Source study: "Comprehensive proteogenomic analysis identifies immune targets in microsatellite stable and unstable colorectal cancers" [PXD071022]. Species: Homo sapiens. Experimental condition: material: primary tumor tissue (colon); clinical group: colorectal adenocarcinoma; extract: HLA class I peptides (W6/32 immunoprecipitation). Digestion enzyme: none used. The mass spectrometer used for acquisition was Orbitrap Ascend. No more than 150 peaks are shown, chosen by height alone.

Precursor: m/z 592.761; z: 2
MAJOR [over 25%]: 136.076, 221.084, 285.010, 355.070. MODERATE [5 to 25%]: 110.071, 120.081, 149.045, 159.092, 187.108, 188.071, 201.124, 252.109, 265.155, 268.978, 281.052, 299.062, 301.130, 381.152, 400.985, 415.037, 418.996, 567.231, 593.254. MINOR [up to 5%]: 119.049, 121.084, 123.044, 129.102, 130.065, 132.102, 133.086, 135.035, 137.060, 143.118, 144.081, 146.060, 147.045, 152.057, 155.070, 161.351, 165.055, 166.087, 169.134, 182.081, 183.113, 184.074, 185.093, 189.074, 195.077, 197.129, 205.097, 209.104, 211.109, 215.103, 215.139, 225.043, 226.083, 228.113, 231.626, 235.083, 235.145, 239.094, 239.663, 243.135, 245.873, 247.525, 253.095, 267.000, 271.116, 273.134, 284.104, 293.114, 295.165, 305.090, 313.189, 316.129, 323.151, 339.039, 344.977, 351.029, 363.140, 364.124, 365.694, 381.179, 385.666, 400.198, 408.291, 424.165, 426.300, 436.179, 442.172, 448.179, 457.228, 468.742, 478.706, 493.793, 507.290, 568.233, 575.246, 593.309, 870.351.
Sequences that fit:
  NHEWIGNEW: 90%
Mods: none
Explained intensity: 11%
Bond coverage: 5 of 8
Observed mass: 1183.507 Da
Order not shown by the fragments: N1-H2, I5-G6, N7-E8
Peak assignments: 110.071 imm. H; 159.092 imm. W; 205.097 y1; 235.083 b2-NH3; 252.109 b2; 316.129 y2-H2O; 363.140 b3-H2O; 364.124 b3-NH3; 381.152 b3; 448.179 y3; 567.231 b4; 568.233 b4 M+1